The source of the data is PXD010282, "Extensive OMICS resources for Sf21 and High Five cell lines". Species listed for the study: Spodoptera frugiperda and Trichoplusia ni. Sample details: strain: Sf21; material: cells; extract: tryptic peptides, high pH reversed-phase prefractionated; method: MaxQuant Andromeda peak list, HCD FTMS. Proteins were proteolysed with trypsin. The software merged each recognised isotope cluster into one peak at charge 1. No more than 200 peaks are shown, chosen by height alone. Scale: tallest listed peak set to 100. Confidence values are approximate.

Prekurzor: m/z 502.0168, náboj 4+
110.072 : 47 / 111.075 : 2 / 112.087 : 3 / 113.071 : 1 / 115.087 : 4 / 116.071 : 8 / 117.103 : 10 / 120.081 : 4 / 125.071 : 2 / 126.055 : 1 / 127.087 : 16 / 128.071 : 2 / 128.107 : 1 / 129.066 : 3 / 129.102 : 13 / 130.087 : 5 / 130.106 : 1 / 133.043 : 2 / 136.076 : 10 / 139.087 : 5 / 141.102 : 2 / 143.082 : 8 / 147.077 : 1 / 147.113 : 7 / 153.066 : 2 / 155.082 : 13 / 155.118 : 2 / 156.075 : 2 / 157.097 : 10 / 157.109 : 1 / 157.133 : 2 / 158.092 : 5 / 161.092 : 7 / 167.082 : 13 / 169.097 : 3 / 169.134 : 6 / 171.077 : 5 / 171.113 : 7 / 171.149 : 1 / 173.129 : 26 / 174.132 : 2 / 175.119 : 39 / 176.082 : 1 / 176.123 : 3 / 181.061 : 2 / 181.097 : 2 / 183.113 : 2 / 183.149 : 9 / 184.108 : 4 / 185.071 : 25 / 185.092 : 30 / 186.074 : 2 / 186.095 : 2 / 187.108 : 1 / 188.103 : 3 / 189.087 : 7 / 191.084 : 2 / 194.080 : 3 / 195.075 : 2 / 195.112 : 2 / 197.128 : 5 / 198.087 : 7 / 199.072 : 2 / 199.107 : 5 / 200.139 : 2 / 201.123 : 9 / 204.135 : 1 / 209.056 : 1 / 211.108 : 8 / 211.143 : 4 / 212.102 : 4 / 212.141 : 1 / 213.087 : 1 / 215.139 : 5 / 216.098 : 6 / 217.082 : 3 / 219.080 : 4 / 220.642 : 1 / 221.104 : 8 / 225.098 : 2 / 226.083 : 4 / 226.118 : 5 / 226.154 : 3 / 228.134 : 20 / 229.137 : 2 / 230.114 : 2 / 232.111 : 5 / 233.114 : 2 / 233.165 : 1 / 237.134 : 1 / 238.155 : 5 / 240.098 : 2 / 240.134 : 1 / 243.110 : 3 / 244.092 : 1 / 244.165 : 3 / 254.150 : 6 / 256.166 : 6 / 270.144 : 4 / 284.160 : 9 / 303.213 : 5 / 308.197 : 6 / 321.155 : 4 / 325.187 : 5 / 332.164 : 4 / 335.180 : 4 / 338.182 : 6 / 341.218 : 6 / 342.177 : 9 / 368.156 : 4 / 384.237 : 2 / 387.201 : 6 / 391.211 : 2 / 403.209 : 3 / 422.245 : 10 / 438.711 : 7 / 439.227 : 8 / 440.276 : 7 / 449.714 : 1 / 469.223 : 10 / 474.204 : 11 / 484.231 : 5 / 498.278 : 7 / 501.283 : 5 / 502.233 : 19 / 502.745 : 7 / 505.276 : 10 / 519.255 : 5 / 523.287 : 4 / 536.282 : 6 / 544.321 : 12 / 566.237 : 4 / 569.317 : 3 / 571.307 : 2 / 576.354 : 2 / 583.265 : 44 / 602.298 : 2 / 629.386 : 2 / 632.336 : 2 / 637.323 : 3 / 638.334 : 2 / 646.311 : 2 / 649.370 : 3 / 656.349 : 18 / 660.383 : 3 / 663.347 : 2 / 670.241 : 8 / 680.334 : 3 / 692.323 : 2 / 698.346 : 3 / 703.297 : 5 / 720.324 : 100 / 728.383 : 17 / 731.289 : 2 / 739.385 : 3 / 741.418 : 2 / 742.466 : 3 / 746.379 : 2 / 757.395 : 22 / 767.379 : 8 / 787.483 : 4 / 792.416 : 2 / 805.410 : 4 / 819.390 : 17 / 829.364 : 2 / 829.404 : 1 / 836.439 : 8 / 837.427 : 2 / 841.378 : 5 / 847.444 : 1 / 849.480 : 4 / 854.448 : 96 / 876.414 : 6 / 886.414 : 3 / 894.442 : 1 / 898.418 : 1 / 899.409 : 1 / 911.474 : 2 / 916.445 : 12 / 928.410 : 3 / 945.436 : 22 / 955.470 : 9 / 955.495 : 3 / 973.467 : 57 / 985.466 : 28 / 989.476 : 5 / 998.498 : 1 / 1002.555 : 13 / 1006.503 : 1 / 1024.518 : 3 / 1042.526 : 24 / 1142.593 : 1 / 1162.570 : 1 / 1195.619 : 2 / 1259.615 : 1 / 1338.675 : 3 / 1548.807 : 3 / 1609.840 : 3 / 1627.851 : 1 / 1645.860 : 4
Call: VQNPPLNTVSTPTSEHKR
Estimated confidence: almost certain, 99%
Modified residues: none
Molecular formula: C85H141N27O29
Precursor mass error: -0.4 ppm
Bond coverage: 15 of 17
Precursor neutral mass: 2004.038 Da
Stretches of unproven order: V1-Q2, N7-T8
Fragment matches:
854.448	y_7
110.072	immonium H
175.119	y_1
1042.526	y_9
757.395	y_6
228.134	b_2
656.349	y_5
342.177	b_3
439.227	b_4
211.108	b_2-17
836.439	y_7-18
440.276	y_3
536.282	b_5
308.197	int PPL
325.187	int PLN
303.213	y_2
158.092	y_1-17
519.255	b_5-17
1645.860	y_15-18
523.287	int PPLNT
112.087	immonium R-17
649.370	b_6
680.334	int PTSEHK
955.495	y_8
1338.675	y_12-18
1024.518	y_9-18
1548.807	y_14-18
569.317	y_4
739.385	y_6-18
176.123	y_1 isotope
229.137	b_2 isotope
746.379	b_7-17
200.139	a_2
837.427	y_7-17
111.075	immonium H isotope
632.336	b_6-17
638.334	y_5-18
571.307	y_10^2
157.109	y_1-18
220.642	y_3^2